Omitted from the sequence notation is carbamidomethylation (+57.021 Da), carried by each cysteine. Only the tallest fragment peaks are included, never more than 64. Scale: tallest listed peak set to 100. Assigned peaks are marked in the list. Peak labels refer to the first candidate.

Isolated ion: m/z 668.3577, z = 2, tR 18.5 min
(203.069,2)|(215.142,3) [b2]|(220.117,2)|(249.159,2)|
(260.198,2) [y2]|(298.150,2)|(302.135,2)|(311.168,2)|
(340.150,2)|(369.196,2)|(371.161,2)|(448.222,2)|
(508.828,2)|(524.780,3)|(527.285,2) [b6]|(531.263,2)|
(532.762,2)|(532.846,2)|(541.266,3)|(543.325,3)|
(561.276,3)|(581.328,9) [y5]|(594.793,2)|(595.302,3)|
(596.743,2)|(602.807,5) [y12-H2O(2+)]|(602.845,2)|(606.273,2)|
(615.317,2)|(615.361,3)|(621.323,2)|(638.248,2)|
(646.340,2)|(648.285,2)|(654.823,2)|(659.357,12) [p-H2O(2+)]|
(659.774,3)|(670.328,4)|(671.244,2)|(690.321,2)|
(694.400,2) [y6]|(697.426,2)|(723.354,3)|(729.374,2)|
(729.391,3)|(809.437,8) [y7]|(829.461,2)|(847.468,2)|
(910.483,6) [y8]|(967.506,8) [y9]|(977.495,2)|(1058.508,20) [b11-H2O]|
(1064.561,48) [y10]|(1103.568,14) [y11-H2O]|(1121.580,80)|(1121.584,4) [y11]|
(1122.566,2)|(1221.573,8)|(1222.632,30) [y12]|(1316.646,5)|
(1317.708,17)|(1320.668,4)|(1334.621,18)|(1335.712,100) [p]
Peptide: ITGPGTDISFSIK
ID confidence: 99%
Alternative assignments: n/a
Mods: none | Theoretical neutral mass: 1334.7082 Da | Mass error: -5.5 ppm | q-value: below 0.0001 | Protein: Aminopeptidase (Amuc_1280, B2URM0)

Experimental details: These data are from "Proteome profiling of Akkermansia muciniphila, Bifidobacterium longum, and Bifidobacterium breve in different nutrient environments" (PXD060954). This one is from Akkermansia muciniphila ATCC BAA-835. The sample: strain: ATCC BAA-835; treatment: monoculture; medium: BHI base medium; material: cell pellet; time: 24 h. Cleaved with trypsin. Spectra from timsTOF Pro.